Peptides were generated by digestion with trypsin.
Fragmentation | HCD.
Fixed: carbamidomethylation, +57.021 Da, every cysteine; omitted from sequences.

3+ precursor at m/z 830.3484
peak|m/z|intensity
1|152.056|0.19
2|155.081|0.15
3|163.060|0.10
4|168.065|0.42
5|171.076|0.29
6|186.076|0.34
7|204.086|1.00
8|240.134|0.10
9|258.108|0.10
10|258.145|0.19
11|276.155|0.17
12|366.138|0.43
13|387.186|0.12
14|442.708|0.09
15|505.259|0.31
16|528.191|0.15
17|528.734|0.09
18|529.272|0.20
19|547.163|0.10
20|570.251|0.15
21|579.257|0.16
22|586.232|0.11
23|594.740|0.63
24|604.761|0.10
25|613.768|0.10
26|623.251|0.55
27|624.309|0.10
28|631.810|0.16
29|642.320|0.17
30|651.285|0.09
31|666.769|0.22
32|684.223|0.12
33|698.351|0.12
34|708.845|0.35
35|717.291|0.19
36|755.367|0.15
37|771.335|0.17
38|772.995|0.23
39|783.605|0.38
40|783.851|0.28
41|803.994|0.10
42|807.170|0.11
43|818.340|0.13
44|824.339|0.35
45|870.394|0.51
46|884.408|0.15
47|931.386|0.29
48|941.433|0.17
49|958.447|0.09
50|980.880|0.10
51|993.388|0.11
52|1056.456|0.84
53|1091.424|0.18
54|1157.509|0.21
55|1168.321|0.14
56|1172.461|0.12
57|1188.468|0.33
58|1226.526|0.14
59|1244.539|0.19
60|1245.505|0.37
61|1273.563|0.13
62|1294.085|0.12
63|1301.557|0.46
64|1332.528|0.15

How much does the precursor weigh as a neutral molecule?
The value is 2488.023 Da, the product of (m/z − 1.00728) and 3.

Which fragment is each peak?
y2 +EK at 276.155; y4 +TQ at 505.259; y5 +H at 642.320; y7 +CE at 931.386; y8 +C at 1091.424; y9 +P at 1188.468; y9^2 at 594.740; y10 +G at 1245.505; y10^2 at 623.251; y11 +S at 1332.528; y11^2 at 666.769; y12^2 +T at 717.291; y17^2 at 980.880; y20^3 +LSR at 772.995; b5 at 529.272; b7 +PE at 755.367; b8 +D at 870.394; b9 +A at 941.433; b10 +D at 1056.456; b10^2 at 528.734; b11 +T at 1157.509; b11^2 at 579.257; b12 +S at 1244.539; b13 +G at 1301.557; b13^2 at 651.285; y3-NH3 at 387.186; y5-H2O at 624.309; y9-NH3^2 at 586.232; b11-H2O^2 at 570.251; b12-H2O at 1226.526; b12-H2O^2 at 613.768; a3 at 258.145; a13 at 1273.563; precursor-H2O^3 at 824.339; internal GP at 155.081; internal QE at 258.108; internal PEDAD at 528.191; internal PCCE at 547.163; internal PCCEH at 684.223

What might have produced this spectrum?
1) GDLSRPEDADTSGPCCEHTQEK (0.99)